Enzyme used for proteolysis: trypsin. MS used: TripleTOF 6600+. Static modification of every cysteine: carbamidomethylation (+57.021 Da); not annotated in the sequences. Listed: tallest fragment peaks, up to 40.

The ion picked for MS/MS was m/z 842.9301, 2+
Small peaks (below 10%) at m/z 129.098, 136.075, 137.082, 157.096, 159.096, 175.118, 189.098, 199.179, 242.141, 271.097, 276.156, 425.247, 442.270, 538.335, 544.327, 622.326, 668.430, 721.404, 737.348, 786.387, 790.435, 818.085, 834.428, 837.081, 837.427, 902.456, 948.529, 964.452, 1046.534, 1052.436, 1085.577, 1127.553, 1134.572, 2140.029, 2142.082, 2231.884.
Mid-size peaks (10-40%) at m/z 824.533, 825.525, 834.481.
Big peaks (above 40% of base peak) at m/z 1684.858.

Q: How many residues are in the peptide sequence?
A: 14 amino acid residues.

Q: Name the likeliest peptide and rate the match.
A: {"LGWDQHNIVAFQTR": "very high"}

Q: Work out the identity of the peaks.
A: y1 = 175.118; y5 = 622.326; y6 = 721.404; y7 = 834.481; y8 = 948.529; y9 = 1085.577; y13 2+ = 786.387; b6 = 737.348; b8 = 964.452; b10 = 1134.572; parent-NH3 2+ = 834.428; parent = 1684.858